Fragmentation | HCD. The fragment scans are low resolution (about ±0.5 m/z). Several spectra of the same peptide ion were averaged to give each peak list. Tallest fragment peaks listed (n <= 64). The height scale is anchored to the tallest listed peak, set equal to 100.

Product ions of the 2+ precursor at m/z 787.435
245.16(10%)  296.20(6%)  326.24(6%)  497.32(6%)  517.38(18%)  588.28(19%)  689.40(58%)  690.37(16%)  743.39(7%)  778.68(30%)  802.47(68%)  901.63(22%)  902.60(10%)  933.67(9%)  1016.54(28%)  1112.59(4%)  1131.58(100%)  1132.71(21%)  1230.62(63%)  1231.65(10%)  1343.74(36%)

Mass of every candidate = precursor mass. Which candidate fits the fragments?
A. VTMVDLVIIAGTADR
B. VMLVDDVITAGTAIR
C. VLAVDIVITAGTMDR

The answer is B. The number of matched b and y ions is 1 for A, 9 for B and 0 for C.

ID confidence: near certain
Identified fragments:
| m/z | ion |
|---|---|
| 326.24 | b3-H2O |
| 517.38 | y5 |
| 588.28 | y6 |
| 689.40 | y7 |
| 690.37 | y7 M+1 |
| 778.68 | parent-H2O 2+ |
| 802.47 | y8 |
| 901.63 | y9 |
| 902.60 | y9 M+1 |
| 1016.54 | y10 |
| 1131.58 | y11 |
| 1132.71 | y11 M+1 |
| 1230.62 | y12 |
| 1231.65 | y12 M+1 |
| 1343.74 | y13 |